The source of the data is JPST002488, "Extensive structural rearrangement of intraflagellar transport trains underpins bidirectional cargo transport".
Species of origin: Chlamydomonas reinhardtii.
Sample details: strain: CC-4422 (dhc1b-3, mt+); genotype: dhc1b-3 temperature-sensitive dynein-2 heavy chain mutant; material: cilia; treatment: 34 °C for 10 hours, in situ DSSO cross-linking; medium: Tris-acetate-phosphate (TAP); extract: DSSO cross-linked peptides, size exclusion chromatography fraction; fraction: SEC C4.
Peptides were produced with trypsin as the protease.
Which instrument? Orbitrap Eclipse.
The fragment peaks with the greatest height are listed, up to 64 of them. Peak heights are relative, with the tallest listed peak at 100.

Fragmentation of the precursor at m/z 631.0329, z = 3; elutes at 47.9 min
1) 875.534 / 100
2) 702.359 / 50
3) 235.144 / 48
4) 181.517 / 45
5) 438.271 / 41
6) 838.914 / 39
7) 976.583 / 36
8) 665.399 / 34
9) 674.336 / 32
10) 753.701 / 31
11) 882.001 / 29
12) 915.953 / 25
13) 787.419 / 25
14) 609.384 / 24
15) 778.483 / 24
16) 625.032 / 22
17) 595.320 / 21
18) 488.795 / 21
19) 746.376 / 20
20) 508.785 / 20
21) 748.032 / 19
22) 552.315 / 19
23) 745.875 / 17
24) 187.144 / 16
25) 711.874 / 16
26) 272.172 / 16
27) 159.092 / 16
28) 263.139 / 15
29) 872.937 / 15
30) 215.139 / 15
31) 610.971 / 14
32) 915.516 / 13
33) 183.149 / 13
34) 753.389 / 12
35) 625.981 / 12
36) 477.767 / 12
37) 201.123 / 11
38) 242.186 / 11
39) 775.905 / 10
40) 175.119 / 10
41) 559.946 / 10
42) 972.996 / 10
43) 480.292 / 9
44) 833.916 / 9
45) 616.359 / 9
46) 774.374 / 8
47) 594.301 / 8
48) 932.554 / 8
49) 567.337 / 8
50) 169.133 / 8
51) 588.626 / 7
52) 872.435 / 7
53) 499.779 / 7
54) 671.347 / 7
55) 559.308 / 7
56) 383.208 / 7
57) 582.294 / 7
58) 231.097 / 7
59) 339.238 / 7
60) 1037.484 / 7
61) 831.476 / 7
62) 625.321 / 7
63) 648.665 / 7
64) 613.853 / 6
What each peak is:
875.534  y7
438.271  y7^2
976.583  y8
665.399  y5
674.336  b6
882.001  y15^2
787.419  b7
609.384  y10^2
778.483  y6
625.032  precursor-H2O^3
488.795  y8^2
508.785  b9^2
552.315  y4
187.144  int. LT-CO
215.139  int. LT
915.516  b8
201.123  int. TV
242.186  int. IK
175.119  y1
499.779  b9-H2O^2
559.308  b5
231.097  int. TE
831.476  y14^2
613.853  b11^2
Best hit: KTETVDIKTPLLTYIR
Assignment confidence: almost certain
PTMs: none
Elemental formula: C86H147N21O26
Precursor mass error: -3.0 ppm
Explained intensity: 47%
Bonds covered: 11 of 15
From protein: BRO1 domain-containing protein (CHLRE_01g004350v5, A0A2K3E4X9)
Location: 15-30
Precursor neutral mass: 1890.077 Da